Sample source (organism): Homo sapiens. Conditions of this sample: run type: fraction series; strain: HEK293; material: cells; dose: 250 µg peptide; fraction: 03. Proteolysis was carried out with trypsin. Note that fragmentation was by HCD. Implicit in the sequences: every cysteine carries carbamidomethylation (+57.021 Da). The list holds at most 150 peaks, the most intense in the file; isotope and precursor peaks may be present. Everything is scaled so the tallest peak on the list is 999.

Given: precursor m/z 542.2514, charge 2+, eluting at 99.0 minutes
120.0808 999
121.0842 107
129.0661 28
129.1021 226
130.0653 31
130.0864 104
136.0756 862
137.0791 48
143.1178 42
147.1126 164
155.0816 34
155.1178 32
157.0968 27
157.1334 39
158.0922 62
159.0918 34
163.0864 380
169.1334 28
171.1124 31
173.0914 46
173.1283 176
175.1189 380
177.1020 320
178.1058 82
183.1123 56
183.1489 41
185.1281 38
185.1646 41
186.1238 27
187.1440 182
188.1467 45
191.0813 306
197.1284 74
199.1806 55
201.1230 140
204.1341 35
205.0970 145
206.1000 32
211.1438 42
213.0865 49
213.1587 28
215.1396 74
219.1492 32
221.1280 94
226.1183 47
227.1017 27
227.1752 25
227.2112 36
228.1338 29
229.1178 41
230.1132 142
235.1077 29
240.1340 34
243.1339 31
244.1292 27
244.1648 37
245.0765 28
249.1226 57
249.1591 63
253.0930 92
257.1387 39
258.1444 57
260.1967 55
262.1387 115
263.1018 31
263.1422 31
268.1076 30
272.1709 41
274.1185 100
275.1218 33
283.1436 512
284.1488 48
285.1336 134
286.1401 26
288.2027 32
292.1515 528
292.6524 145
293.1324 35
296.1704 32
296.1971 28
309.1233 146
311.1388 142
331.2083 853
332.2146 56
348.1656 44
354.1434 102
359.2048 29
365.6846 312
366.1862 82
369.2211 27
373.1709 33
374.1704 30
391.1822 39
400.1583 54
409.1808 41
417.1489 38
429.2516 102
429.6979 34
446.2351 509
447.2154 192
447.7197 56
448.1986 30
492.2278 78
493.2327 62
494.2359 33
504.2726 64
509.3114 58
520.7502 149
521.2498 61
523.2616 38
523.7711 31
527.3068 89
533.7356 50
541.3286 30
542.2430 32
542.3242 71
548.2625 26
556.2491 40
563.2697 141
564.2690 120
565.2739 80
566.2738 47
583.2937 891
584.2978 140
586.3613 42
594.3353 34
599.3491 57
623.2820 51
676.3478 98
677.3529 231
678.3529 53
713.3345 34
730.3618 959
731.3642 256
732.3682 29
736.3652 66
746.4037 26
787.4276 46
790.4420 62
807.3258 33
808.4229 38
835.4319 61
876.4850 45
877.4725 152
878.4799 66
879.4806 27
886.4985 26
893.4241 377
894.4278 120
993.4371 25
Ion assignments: F immonium 120.08, F immonium M+1 121.08, internal GV-CO 129.10, Y immonium 136.08, Y immonium M+1 137.08, internal GV 157.10, y1-NH3 158.09, a1 163.09, y1 175.12, b1 191.08, internal HD 253.09, internal FH-CO 257.14, y5-H2O++ 283.14, internal FH 285.13, internal FH M+1 286.14, y5++ 292.15, y5++ M+1 292.65, internal YF 311.14, y3 331.21, y3 M+1 332.21, b2 354.14, y6++ 365.68, y6++ M+1 366.19, internal FHD 400.16, internal HDGV 409.18, y4 446.24, y7++ 447.22, y7++ M+1 447.72, internal YFH 448.20, precursor-NH3++ 533.74, y5 583.29, y5 M+1 584.30, y6-NH3 713.33, y6 730.36, y6 M+1 731.36, y6 M+2 732.37, y7 893.42, y7 M+1 894.43
ID: (carb)-FYFHDGVR (0.99)
Modifications: carbamylation on the N-terminus; Calculated monoisotopic mass: 1082.4934 Da; Matched intensity: 60%; Protein match: Importin-5 (IPO5, O00410); Precursor neutral mass: 1082.488 Da; Residues whose order the peaks leave open: G6-V7